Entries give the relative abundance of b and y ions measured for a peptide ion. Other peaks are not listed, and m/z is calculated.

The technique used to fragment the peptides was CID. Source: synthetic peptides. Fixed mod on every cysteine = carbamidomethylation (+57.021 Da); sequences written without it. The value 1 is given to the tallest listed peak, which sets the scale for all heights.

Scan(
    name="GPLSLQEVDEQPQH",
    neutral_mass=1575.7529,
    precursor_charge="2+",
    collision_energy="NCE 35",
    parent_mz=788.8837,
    productMz=[268.166,355.198,381.188,468.282,491.217,509.247,596.340,611.789,638.289,655.305,711.847,725.383,753.316,824.451,852.385,939.478,981.427,1068.521,1109.486,1196.579,1222.570,1293.632,1309.602,1421.691,1422.686],
    ab=[0.06,0.06,0.71,0.14,0.20,0.22,0.20,0.02,0.43,0.18,0.14,0.31,1.00,0.37,0.67,0.39,0.88,0.53,0.45,0.88,0.24,0.02,0.25,0.12,0.10],
    annotation=["b3","b4","y3","b5","y8++","y4","b6","y10++","y5","y11++","y12++","b7","y6","b8","y7","b9","y8","b10","y9","b11","y10","b12","y11","b13","y12"]
)

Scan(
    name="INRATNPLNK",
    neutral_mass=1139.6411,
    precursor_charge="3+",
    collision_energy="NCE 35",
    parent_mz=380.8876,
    productMz=[147.113,228.134,236.150,261.156,278.664,293.171,335.685,343.695,374.240,384.235,440.754,455.272,457.264,471.293,497.775,514.286,556.320,585.336,670.363,686.383],
    ab=[0.02,0.05,0.56,0.06,0.07,0.08,0.29,0.03,0.08,0.02,0.02,0.03,0.23,1.00,0.07,0.94,0.09,0.13,0.15,0.01],
    annotation=["y1","b2","y4++","y2","b5++","y5++","b6++","y6++","y3","b3","b8++","b4","y8++","y4","b9++","y9++","b5","y5","b6","y6"]
)

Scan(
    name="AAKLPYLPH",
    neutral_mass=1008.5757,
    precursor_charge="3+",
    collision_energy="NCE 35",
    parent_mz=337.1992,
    productMz=[136.092,143.081,156.077,183.610,241.160,253.130,271.176,313.668,322.692,366.214,370.211,379.234,384.261,434.258,469.777,481.313,529.277,626.330,644.377,739.414],
    ab=[0.19,0.11,0.25,0.06,0.10,0.35,0.02,0.20,0.20,0.69,0.05,0.14,0.20,1.00,0.75,0.28,0.21,0.11,0.16,0.02],
    annotation=["b3++","b2","y1","y3++","b5++","y2","b3","y5++","b6++","y3","y6++","b7++","b4","y7++","y8++","b5","y4","y5","b6","y6"]
)

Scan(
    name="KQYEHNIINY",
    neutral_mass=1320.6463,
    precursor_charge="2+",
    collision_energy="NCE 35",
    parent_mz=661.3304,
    productMz=[296.124,400.688,409.208,457.230,513.772,522.292,549.267,570.793,686.326,773.394,800.369,913.453,1026.537,1065.500,1193.559],
    ab=[0.09,0.02,0.04,0.08,0.45,0.01,0.02,1.00,0.04,0.04,0.03,0.14,0.33,0.02,0.04],
    annotation=["y2","b6++","y3","b7++","b8++","y4","b4","b9++","b5","y6","b6","b7","b8","y8","y9"]
)

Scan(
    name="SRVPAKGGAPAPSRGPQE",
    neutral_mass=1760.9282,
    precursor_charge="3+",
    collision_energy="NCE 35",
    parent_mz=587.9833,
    productMz=[244.140,320.200,343.209,348.711,377.222,385.693,412.741,421.212,430.193,440.262,461.267,469.738,496.785,505.257,511.299,545.312,562.278,626.326,639.394,666.878,673.326,695.389,696.415,710.371,753.437,759.905,770.379,807.945,824.474,841.416,921.526,938.469,992.564,1009.506,1066.528,1123.549],
    ab=[0.11,0.01,0.19,0.03,0.06,0.43,0.19,0.02,0.02,0.02,0.09,0.55,0.29,0.04,0.26,0.07,0.01,0.01,0.16,0.04,0.05,0.03,0.03,0.06,0.07,0.06,1.00,0.08,0.70,0.15,0.02,0.80,0.03,0.02,0.02,0.04],
    annotation=["b2","b6++","b3","b7++","b8++","y7++","b9++","y8++","y4","b4","b10++","y9++","b11++","y10++","b5","b12++","y12++","y13++","b6","b14++","y6","b15++","b7","y15++","b8","y16++","y7","b17++","b9","y8","b10","y9","b11","y10","y11","y12"]
)

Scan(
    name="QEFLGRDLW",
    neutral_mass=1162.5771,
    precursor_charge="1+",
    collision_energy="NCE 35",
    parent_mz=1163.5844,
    productMz=[405.177,589.309,646.331,731.383,759.415,846.410,906.483,959.495,1035.526],
    ab=[0.03,0.06,0.05,0.19,0.06,0.60,1.00,0.32,0.05],
    annotation=["b3","y4","y5","b6","y6","b7","y7","b8","y8"]
)

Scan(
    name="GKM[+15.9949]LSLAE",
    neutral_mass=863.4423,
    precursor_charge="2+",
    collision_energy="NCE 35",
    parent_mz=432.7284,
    productMz=[148.060,186.124,219.098,223.625,332.182,333.159,359.202,404.218,419.214,446.243,532.298,533.275,646.359,679.333,717.396],
    ab=[0.39,0.07,0.42,0.02,0.14,0.04,0.15,0.04,0.52,0.51,0.09,0.19,0.49,0.12,1.00],
    annotation=["y1","b2","y2","b4++","y3","b3","b7++","y7++","y4","b4","y5","b5","b6","y6","b7"]
)

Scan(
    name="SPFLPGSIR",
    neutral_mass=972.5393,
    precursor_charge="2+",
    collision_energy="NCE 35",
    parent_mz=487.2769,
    productMz=[185.092,265.158,332.160,395.235,432.257,443.761,445.245,529.309,642.393,789.462],
    ab=[0.03,0.09,0.18,0.02,0.03,0.08,0.40,1.00,0.12,0.12],
    annotation=["b2","y5++","b3","y7++","y4","y8++","b4","y5","y6","y7"]
)

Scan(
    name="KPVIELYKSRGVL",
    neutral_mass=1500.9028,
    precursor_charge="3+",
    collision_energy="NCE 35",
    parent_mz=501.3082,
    productMz=[330.214,411.745,444.293,468.287,486.300,531.325,532.809,567.350,589.351,607.866,638.885,659.420,680.434,685.911,687.411,822.483,843.497],
    ab=[0.02,0.04,0.01,0.15,0.03,0.14,0.02,0.04,0.09,0.02,0.20,0.06,0.03,0.08,1.00,0.03,0.03],
    annotation=["y6++","y7++","y4","y8++","b8++","y5","y9++","b5","y10++","b10++","y11++","y6","b6","b12++","y12++","y7","b7"]
)